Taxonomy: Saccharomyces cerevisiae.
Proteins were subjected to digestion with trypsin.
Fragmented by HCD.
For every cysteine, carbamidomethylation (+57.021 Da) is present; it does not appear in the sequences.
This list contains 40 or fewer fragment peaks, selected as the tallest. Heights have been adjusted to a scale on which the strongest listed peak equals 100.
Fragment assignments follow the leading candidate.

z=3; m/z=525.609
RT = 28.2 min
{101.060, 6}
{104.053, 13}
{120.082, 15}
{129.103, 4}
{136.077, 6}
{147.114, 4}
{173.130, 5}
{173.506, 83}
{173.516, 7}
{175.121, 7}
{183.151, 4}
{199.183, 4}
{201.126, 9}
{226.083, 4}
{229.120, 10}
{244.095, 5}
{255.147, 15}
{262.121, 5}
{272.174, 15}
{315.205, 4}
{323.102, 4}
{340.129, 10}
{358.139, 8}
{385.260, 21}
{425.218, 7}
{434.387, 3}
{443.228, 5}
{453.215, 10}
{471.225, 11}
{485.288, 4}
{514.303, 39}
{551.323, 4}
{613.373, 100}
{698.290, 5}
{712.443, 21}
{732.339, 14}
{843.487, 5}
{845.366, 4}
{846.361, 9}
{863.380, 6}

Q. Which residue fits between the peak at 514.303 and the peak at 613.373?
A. With a residue mass of 99.068, valine (V) matches the gap of 99.070.

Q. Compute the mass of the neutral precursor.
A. Neutral mass = 3 × (m/z − 1.00728) = 1573.805 Da.

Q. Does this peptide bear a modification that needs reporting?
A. No modification to report.

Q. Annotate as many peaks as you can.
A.
* 175.121 = y1
* 272.174 = y2
* 385.260 = y3
* 514.303 = y4
* 613.373 = y5
* 712.443 = y6
* 843.487 = y7
* 244.095 = b2
* 358.139 = b3
* 471.225 = b4
* 732.339 = b6
* 863.380 = b7
* 255.147 = y2-17
* 226.083 = b2-18
* 340.129 = b3-18
* 453.215 = b4-18
* 845.366 = b7-18
* 846.361 = b7-17
* 443.228 = a4
* 201.126 = int(VE-28)
* 229.120 = int(VE)
* 262.121 = int(FN)
* 104.053 = imm. M
* 120.082 = imm. F

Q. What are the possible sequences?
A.
#1 ENNIFNMVVEIPR	0.99